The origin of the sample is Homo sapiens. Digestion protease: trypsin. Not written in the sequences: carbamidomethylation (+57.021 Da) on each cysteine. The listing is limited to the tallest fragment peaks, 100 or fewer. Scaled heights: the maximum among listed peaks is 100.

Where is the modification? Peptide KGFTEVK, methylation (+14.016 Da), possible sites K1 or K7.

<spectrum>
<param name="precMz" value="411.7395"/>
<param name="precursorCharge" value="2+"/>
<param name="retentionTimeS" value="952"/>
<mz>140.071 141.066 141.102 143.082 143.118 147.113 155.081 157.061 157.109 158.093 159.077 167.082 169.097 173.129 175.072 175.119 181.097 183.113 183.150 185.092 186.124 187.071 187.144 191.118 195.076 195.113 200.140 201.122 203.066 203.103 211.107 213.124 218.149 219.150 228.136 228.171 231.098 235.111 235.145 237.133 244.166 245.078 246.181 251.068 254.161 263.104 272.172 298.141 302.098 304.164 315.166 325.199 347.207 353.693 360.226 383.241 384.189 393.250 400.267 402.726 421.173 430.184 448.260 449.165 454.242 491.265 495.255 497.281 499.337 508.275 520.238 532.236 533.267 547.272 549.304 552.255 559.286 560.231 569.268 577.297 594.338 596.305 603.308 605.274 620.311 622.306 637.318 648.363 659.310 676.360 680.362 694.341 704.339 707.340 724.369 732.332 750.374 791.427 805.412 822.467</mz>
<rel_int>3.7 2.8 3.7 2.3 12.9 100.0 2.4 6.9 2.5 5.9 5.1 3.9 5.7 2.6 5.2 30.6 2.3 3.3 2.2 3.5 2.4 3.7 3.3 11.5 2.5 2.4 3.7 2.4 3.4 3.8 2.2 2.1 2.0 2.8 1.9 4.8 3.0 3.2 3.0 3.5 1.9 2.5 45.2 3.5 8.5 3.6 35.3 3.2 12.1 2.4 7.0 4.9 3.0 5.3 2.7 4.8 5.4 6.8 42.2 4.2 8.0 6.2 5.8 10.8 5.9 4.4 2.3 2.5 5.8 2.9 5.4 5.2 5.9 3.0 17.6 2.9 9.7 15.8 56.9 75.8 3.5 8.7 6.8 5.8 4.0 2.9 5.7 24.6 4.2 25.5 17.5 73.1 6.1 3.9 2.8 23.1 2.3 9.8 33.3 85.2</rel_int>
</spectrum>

The location is K1: K[Methyl]GFTEVK. A modification at K1 accounts for y(1) at 147.113, y(2) at 246.181 and b(5) at 577.297, whereas one at K7 does not.

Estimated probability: 0.90
Assigned peaks: {"y(1)": 147.113, "b(2)-NH3": 183.113, "b(2)": 200.140, "y(2)-H2O": 228.171, "y(2)": 246.181, "b(3)": 347.207, "b(4)": 448.260, "a(5)": 549.304, "b(5)-H2O": 559.286, "b(5)": 577.297, "b(6)": 676.360, "y(6)": 680.362, "parent": 822.467}